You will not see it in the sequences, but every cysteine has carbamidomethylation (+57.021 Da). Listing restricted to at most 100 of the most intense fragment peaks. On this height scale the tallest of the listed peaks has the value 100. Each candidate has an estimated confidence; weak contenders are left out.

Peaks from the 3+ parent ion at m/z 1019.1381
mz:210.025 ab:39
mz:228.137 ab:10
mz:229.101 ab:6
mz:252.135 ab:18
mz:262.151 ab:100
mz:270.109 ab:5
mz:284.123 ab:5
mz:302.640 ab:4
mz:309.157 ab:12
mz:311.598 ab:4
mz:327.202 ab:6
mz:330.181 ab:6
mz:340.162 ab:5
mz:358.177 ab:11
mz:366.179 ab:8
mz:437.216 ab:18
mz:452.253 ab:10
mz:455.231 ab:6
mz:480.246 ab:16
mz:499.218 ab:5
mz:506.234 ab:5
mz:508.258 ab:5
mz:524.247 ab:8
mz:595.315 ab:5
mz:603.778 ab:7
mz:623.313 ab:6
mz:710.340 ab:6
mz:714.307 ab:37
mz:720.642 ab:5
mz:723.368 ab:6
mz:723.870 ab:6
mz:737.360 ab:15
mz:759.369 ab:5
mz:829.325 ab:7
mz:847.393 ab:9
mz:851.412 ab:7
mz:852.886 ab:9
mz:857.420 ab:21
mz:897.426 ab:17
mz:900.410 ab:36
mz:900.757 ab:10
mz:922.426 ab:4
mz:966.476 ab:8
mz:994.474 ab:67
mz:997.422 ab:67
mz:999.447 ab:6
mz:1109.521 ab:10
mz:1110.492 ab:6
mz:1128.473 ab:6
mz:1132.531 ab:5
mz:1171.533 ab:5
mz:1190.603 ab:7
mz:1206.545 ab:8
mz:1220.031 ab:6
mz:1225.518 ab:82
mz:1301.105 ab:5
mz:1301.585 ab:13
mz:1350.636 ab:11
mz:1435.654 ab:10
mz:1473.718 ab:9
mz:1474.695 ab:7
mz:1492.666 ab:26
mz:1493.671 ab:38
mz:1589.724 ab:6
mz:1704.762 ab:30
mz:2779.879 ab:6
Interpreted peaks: 262.151 is y2 +SR | 714.307 is y6 | 829.325 is y7 +D | 997.422 is y9 +PA | 499.218 is y9(2+) | 1128.473 is y10 +M | 1225.518 is y11 +P | 1435.654 is y13 +PL | 1492.666 is y14 +G | 1704.762 is y16 +PD | 852.886 is y16(2+) | 1301.105 is y26(2+) | 358.177 is b3 +(-17.03)-QFV | 455.231 is b4 +P | 1171.533 is b24(2+) | 340.162 is b3-H2O | 437.216 is b4-H2O | 1206.545 is b25-NH3(2+) | 330.181 is a3 | 229.101 is internal-PM | 252.135 is internal-PPG | 270.109 is internal-PDG | 284.123 is internal-PAD | 309.157 is internal-PPGG | 366.179 is internal-PPGGG | 480.246 is internal-PDGPL | 1493.671 is y14+i
Proposed peptide: (-17.03)-QFVPPGGGASVSFHPDGPLPMPADSYSDSR
Conf.: 90%
Calculated mass: 3054.3818 Da; Error: +3.5 ppm; Intensity explained: 57%; Bond coverage: 11 of 29; Species: Leishmania tarentolae; Precursor neutral mass: 3054.392 Da

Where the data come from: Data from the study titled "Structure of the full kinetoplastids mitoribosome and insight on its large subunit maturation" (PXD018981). Species listed for the study: Leishmania tarentolae and Trypanosoma cruzi cruzi. Peptides were produced with trypsin as the protease. Spectra were recorded on Q Exactive using HCD fragmentation.